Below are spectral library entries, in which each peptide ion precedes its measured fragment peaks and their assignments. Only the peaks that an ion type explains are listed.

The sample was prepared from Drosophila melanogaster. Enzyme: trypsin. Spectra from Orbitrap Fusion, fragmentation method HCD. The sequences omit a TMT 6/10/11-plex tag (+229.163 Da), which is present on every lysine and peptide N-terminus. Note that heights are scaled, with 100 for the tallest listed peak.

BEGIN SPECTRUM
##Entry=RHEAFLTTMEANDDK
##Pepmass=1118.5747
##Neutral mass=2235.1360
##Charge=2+
230.1698 [91%] "intact tag"
376.2749 [100%] "y1"
386.2707 [28%] "b1"
491.3018 [55%] "y2"
495.3350 [4%] "a2"
506.3027 [8%] "b2-NH3"
523.3287 [7%] "b2"
606.3279 [10%] "y3"
624.3776 [6%] "a3"
635.3453 [21%] "b3-NH3"
652.3719 [18%] "b3"
706.3819 [17%] "b4-NH3"
720.3724 [14%] "y4"
723.4089 [6%] "b4"
791.4084 [20%] "y5"
842.4816 [8%] "a5"
853.4512 [17%] "b5-NH3"
870.4780 [8%] "b5"
920.4517 [9%] "y6"
930.9402 [6%] "b14++"
955.5644 [6%] "a6"
966.5356 [11%] "b6-NH3"
983.5604 [5%] "b6"
1051.4902 [7%] "y7"
1067.5825 [5%] "b7-NH3"
1109.5673 [12%] "parent-H2O++"
1110.0625 [35%] "parent-NH3++"
1152.5372 [9%] "y8"
1253.5872 [10%] "y9"
1366.6689 [6%] "y10"
1417.7439 [10%] "a10"
1428.7130 [4%] "b10-NH3"
1445.7386 [11%] "b10"
1513.7358 [5%] "y11"
1584.7729 [6%] "y12"
1630.8234 [4%] "b12"
1728.8197 [5%] "b13-NH3"
1745.8447 [26%] "b13"
1843.8470 [6%] "b14-NH3"
1850.8800 [4%] "y14"
1860.8700 [25%] "b14"
END SPECTRUM
Confidence: almost certain